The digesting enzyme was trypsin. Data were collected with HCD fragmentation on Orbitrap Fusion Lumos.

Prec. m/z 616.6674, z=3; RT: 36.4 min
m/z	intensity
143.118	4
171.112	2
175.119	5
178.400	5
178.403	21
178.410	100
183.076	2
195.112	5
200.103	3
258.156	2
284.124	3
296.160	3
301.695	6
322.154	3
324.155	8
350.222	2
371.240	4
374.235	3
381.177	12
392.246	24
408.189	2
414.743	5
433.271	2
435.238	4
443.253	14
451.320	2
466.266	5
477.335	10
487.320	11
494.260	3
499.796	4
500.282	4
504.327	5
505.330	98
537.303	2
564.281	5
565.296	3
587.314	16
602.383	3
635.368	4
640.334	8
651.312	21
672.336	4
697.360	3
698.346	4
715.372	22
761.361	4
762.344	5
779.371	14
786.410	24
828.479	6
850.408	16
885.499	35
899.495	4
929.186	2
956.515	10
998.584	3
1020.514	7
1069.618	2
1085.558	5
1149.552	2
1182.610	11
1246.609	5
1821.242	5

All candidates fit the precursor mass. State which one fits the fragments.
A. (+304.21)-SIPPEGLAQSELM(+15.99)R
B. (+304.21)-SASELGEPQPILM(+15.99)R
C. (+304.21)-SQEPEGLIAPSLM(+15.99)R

A

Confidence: firm, 99%
Peak annotations: internal-GL-CO at 143.118; internal-GL at 171.112; y1 at 175.119; internal-PP at 195.112; internal-AQ at 200.103; y2-CH4SO at 258.156; internal-PEG at 284.124; y2 at 322.154; internal-PPE at 324.155; y3-CH4SO at 371.240; internal-PPEG at 381.177; b1 at 392.246; y3 at 435.238; a2 at 477.335; b2-H2O at 487.320; internal-PPEGL at 494.260; y4-CH4SO at 500.282; b2 at 505.330; y4 at 564.281; internal-PPEGLA at 565.296; y5-CH4SO at 587.314; b3 at 602.383; y12-CH4SO²⁺ at 640.334; y5 at 651.312; y12²⁺ at 672.336; y6-CH4SO at 715.372; y6-H2O at 761.361; y6-NH3 at 762.344; y6 at 779.371; y7-CH4SO at 786.410; b5 at 828.479; y7 at 850.408; b6 at 885.499; y8-CH4SO at 899.495; y9-CH4SO at 956.515; b7 at 998.584; y9 at 1020.514; b8 at 1069.618; y10-CH4SO at 1085.558; y10 at 1149.552; y11-CH4SO at 1182.610; y11 at 1246.609